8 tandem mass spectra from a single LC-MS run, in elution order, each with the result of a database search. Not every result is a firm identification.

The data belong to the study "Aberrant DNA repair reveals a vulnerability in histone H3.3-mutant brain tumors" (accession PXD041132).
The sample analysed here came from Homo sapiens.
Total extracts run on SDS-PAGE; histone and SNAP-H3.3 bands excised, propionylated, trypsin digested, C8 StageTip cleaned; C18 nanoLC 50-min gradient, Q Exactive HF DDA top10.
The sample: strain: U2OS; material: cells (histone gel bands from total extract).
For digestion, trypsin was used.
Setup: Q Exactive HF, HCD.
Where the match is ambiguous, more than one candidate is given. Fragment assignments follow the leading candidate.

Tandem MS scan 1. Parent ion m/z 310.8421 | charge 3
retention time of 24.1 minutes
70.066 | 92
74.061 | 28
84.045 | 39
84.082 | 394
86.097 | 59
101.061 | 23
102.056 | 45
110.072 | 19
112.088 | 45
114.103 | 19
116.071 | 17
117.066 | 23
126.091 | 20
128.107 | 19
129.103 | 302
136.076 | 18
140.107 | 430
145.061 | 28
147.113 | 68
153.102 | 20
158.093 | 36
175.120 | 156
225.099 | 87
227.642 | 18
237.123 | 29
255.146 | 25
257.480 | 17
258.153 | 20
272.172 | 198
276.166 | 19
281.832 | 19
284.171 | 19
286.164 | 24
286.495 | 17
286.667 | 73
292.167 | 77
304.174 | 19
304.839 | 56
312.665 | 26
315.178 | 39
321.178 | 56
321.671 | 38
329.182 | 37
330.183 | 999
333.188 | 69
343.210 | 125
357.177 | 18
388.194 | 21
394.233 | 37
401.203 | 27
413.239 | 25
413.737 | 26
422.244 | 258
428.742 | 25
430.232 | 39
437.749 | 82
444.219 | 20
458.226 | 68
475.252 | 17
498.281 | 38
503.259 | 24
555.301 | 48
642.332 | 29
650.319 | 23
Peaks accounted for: [(70.066, "imm. P"), (112.088, "imm. R-NH3"), (117.066, "int. SG-CO"), (145.061, "int. SG"), (158.093, "y1-NH3"), (175.120, "y1"), (255.146, "y2-NH3"), (258.153, "y4^2+"), (272.172, "y2"), (281.832, "y7^3+"), (286.667, "y5^2+"), (304.839, "precursor-H2O^3+"), (321.671, "y6-NH3^2+"), (329.182, "int. K[+56.0262]SG"), (388.194, "int. SGSR"), (413.239, "y7-H2O^2+"), (413.737, "y7-H2O^2+ isotope"), (422.244, "y7^2+"), (498.281, "y4-NH3"), (555.301, "y5-NH3")]
Assignment: SK[+56.0262]SGSRPR 0.90
Share of listed intensity explained: 26%
Backbone bonds with an ion: 5 of 7
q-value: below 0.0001
Precursor neutral mass: 929.504 Da

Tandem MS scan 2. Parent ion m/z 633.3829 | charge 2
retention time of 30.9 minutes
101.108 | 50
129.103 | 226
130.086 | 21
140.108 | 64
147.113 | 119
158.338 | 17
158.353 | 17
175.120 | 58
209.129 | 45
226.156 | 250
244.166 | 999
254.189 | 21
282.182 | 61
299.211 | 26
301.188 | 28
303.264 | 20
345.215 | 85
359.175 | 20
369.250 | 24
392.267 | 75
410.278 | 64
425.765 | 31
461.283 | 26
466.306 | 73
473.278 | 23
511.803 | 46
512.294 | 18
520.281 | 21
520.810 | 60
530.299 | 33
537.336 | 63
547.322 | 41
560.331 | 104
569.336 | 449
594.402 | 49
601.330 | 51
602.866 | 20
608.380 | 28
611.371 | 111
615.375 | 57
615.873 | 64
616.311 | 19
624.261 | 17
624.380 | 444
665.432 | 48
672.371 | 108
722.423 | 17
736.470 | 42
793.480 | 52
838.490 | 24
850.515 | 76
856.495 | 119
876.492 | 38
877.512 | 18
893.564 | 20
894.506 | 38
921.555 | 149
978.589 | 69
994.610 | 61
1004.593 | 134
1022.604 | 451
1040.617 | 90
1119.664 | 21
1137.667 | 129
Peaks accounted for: [(101.108, "a1"), (129.103, "y1-H2O"), (130.086, "y1-NH3"), (147.113, "y1"), (209.129, "b2-NH3"), (226.156, "b2"), (244.166, "y2"), (254.189, "int. PK[+56.0262]-CO"), (282.182, "int. PK[+56.0262]"), (345.215, "y3"), (369.250, "int. K[+56.0262]K[+56.0262]"), (392.267, "b3-H2O"), (410.278, "b3"), (425.765, "b8^2+"), (461.283, "b9^2+"), (466.306, "int. PK[+56.0262]K[+56.0262]"), (473.278, "y5"), (511.803, "b10^2+"), (512.294, "y10-NH3^2+"), (520.810, "y10^2+"), (530.299, "y6"), (560.331, "b11^2+"), (569.336, "y11^2+"), (594.402, "b4"), (601.330, "y7"), (608.380, "int. PK[+56.0262]K[+56.0262]AA"), (624.380, "precursor-H2O^2+"), (665.432, "b5"), (672.371, "y8"), (736.470, "b6"), (838.490, "y9-H2O"), (850.515, "b8"), (856.495, "y9"), (893.564, "a9"), (921.555, "b9"), (994.610, "a10"), (1004.593, "b10-H2O"), (1022.604, "b10"), (1040.617, "y10"), (1119.664, "b11"), (1137.667, "y11")]
Assignment: KPK[+56.0262]K[+56.0262]AAGGATPK 0.90
Share of listed intensity explained: 85%
Backbone bonds with an ion: 11 of 11
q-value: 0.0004
Precursor neutral mass: 1264.751 Da

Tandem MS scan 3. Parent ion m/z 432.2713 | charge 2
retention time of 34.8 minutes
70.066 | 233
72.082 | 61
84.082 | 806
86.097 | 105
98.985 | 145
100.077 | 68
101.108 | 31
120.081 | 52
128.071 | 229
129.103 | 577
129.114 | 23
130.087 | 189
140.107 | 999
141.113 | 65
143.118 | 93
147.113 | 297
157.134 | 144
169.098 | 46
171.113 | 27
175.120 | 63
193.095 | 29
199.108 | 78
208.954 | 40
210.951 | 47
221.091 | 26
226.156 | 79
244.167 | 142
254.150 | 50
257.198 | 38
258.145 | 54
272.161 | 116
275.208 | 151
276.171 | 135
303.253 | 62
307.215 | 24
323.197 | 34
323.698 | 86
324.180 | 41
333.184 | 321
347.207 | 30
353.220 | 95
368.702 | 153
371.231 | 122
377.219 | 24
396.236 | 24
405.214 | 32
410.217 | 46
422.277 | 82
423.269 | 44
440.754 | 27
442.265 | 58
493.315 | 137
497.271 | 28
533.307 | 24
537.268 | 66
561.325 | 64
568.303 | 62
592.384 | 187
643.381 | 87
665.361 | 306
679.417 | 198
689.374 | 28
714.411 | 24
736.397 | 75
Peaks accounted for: [(72.082, "imm. V"), (84.082, "imm. K-NH3"), (101.108, "imm. K"), (120.081, "imm. F"), (129.103, "y1-H2O"), (130.087, "y1-NH3"), (147.113, "y1"), (157.134, "a1"), (244.167, "a2"), (254.150, "b2-H2O"), (257.198, "y2-H2O"), (258.145, "int. SVA"), (272.161, "b2"), (275.208, "y2"), (347.207, "int. AFK"), (353.220, "b3-H2O"), (371.231, "b3"), (405.214, "int. SVAF"), (422.277, "y3"), (423.269, "precursor-H2O^2+"), (442.265, "b4"), (493.315, "y4"), (592.384, "y5"), (679.417, "y6")]
Assignment: K[+56.0262]SVAFKK 0.80; or [+56.0262]-KSVAFKK 0.10
Same sequence; the site is what is uncertain.
Precursor neutral mass: 862.528 Da

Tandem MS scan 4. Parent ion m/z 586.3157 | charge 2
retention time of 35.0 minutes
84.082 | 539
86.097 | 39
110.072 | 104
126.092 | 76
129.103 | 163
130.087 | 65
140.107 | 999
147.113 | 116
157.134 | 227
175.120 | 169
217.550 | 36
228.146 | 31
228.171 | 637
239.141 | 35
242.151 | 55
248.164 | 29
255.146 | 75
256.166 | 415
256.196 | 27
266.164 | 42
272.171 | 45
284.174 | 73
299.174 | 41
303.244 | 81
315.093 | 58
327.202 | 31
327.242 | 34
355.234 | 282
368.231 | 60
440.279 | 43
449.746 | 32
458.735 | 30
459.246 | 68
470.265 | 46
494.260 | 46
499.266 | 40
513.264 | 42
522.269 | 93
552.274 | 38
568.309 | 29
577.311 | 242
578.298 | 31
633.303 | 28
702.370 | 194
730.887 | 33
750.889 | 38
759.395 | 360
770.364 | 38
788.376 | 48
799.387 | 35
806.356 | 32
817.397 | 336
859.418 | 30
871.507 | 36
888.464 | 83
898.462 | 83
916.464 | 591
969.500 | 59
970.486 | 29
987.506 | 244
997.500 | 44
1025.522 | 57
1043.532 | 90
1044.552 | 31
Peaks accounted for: [(84.082, "imm. K-NH3"), (110.072, "imm. H"), (129.103, "y1-H2O"), (130.087, "y1-NH3"), (147.113, "y1"), (157.134, "a1"), (228.171, "a2"), (239.141, "b2-NH3"), (256.166, "b2"), (266.164, "y2-H2O"), (284.174, "y2"), (327.242, "a3"), (355.234, "b3"), (440.279, "y3"), (458.735, "y7^2+"), (470.265, "b4"), (494.260, "y8^2+"), (513.264, "b8^2+"), (577.311, "precursor-H2O^2+"), (702.370, "y5"), (799.387, "y6-H2O"), (817.397, "y6"), (888.464, "b7"), (898.462, "y7-H2O"), (916.464, "y7"), (969.500, "y8-H2O"), (970.486, "y8-NH3"), (987.506, "y8"), (1025.522, "b8")]
Assignment: K[+56.0262]AVDDFRHK 0.90
Share of listed intensity explained: 62%
Backbone bonds with an ion: 7 of 8
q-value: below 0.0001
Precursor neutral mass: 1170.617 Da

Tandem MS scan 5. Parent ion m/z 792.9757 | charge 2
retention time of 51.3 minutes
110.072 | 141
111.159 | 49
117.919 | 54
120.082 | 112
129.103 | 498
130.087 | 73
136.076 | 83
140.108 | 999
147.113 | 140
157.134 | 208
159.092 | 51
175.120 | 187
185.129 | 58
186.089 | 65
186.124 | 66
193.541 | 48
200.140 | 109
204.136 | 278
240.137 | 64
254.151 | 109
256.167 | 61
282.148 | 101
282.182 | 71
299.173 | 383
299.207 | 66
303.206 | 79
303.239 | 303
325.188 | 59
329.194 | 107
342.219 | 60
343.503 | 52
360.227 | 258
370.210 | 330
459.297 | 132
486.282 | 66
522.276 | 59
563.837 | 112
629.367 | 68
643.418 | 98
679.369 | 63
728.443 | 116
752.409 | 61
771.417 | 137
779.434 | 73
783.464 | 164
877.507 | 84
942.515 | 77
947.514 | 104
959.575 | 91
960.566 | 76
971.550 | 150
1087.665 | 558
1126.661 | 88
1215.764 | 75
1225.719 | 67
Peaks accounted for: [(120.082, "imm. F"), (129.103, "y1-H2O"), (130.087, "y1-NH3"), (147.113, "y1"), (157.134, "a1"), (186.089, "int. NA"), (186.124, "y2-H2O"), (200.140, "int. AK"), (204.136, "y2"), (256.167, "int. VGV"), (282.148, "b2-NH3"), (299.173, "b2"), (303.206, "y3"), (342.219, "a3"), (360.227, "y4"), (370.210, "b3"), (459.297, "y5"), (563.837, "b9^2+"), (629.367, "int. PLSFK[+56.0262]"), (643.418, "y6"), (728.443, "int. PLSFK[+56.0262]V"), (877.507, "y8"), (1087.665, "y10"), (1126.661, "b9"), (1215.764, "y11"), (1225.719, "b10")]
Assignment: K[+56.0262]NAKPLSFK[+56.0262]VGVGK 0.85
Share of listed intensity explained: 54%
Backbone bonds with an ion: 10 of 13
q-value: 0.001
Precursor neutral mass: 1583.937 Da

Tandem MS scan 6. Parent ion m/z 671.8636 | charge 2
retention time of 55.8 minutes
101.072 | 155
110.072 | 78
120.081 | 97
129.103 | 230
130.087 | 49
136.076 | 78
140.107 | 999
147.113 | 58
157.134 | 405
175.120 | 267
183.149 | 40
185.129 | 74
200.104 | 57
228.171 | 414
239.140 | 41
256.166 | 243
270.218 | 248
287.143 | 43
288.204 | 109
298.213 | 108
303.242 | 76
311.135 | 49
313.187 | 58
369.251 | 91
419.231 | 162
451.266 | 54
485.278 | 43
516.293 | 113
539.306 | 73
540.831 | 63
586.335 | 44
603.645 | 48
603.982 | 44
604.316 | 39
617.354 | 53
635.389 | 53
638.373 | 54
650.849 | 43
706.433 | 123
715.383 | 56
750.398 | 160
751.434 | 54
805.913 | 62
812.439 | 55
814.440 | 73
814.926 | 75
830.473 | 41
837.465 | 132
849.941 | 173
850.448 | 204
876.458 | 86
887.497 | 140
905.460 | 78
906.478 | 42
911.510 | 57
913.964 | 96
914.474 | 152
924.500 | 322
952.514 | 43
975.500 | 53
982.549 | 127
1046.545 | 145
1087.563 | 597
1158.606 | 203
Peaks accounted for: [(136.076, "imm. Y"), (157.134, "a1"), (175.120, "y1"), (228.171, "a2"), (239.140, "b2-NH3"), (256.166, "b2"), (288.204, "y2"), (419.231, "b3"), (451.266, "y3"), (635.389, "y4"), (706.433, "y5"), (837.465, "y6"), (924.500, "y7"), (1087.563, "y8"), (1158.606, "y9")]
Assignment: K[+56.0262]AYSMAK[+56.0262]YLR 0.55; or [+56.0262]-KAYSMAK[+56.0262]YLR 0.35
Same sequence; the site is what is uncertain.
Precursor neutral mass: 1341.713 Da

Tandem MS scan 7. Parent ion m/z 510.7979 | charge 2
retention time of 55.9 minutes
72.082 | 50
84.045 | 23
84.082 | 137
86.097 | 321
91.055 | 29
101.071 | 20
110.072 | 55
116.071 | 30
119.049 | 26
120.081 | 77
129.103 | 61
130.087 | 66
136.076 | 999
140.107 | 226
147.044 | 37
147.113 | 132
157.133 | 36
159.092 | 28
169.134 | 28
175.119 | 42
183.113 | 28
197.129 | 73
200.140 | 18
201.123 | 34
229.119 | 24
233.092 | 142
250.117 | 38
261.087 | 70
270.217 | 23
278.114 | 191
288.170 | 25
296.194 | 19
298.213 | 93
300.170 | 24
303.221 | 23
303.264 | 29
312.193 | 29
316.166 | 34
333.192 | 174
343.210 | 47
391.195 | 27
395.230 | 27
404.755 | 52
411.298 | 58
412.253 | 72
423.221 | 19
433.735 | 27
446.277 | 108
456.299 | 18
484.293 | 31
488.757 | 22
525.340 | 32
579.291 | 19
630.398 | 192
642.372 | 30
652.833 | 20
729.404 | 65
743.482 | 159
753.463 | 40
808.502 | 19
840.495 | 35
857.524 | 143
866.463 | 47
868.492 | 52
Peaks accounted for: [(84.082, "imm. K-NH3"), (86.097, "imm. L/I"), (129.103, "y1-H2O"), (130.087, "y1-NH3"), (136.076, "imm. Y"), (147.113, "y1"), (159.092, "imm. W"), (250.117, "a2"), (261.087, "b2-NH3"), (270.217, "int. IK[+56.0262]-CO"), (278.114, "b2"), (298.213, "int. IK[+56.0262]"), (300.170, "int. LW"), (316.166, "y2-NH3"), (333.192, "y2"), (391.195, "b3"), (411.298, "int. IK[+56.0262]L"), (412.253, "int. NIK[+56.0262]"), (446.277, "y3"), (484.293, "int. K[+56.0262]LW"), (525.340, "int. NIK[+56.0262]L"), (630.398, "y4"), (743.482, "y5"), (840.495, "y6-NH3"), (857.524, "y6")]
Assignment: YNIK[+56.0262]LWK 0.90
Share of listed intensity explained: 67%
Backbone bonds with an ion: 6 of 6
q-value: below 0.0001
Precursor neutral mass: 1019.581 Da

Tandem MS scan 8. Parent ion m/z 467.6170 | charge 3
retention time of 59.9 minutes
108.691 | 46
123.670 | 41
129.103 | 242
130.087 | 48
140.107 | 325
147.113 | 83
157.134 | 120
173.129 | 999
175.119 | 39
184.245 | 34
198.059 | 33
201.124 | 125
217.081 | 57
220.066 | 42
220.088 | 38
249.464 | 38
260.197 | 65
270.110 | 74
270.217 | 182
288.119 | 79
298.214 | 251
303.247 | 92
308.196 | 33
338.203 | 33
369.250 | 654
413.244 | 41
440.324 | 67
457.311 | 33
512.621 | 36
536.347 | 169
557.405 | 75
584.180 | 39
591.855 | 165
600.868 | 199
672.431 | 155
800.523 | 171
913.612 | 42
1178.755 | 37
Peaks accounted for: [(129.103, "y1-H2O"), (130.087, "y1-NH3"), (147.113, "y1"), (173.129, "a2"), (201.124, "b2"), (217.081, "int. ES"), (260.197, "y2"), (270.110, "int. ESA-H2O"), (270.217, "int. LK[+56.0262]-CO"), (288.119, "int. ESA"), (298.214, "int. LK[+56.0262]"), (413.244, "int. DLK[+56.0262]"), (457.311, "y7^2+"), (536.347, "y9^2+"), (557.405, "y4"), (591.855, "y10-H2O^2+"), (600.868, "y10^2+"), (672.431, "y5"), (800.523, "y6"), (913.612, "y7")]
Assignment: SLESALKDLK[+56.0262]IK 0.85
Share of listed intensity explained: 65%
Backbone bonds with an ion: 8 of 11
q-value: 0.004
Precursor neutral mass: 1399.829 Da